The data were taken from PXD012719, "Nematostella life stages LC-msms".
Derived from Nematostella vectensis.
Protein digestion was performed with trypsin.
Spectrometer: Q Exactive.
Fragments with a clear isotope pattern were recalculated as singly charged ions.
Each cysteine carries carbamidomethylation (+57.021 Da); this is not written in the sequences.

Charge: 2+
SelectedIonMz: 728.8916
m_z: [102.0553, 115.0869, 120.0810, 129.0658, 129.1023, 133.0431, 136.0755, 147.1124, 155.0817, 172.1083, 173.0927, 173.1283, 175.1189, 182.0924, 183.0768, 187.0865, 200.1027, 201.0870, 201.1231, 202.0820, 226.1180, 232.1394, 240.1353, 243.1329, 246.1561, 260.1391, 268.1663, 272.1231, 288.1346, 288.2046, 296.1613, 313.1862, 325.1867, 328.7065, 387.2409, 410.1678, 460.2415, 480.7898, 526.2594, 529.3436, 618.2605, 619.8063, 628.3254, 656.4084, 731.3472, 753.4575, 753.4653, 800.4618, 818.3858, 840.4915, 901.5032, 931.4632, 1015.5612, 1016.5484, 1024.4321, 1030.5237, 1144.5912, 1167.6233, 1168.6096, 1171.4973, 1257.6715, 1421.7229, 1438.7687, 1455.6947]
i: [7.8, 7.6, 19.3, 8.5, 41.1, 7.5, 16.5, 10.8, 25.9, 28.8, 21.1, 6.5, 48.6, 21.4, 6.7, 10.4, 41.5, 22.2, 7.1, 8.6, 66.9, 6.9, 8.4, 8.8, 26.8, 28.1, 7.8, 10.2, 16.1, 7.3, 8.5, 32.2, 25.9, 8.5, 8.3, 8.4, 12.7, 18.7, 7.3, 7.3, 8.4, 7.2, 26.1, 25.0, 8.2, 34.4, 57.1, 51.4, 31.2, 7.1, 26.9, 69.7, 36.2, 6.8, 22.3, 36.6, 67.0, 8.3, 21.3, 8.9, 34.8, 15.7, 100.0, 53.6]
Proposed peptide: (carb)-VGIQLQSGEIVDR, very weak
Observed mass: 1455.769 Da
Ions assigned: imm(E) (102.0553) | a1 (115.0869) | a2 (172.1083) | y1 (175.1189) | b2-H2O (182.0924) | b2 (200.1027) | b3 (313.1862) | y9 (1016.5484) | y10 (1144.5912) | b11 (1167.6233) | y11 (1257.6715)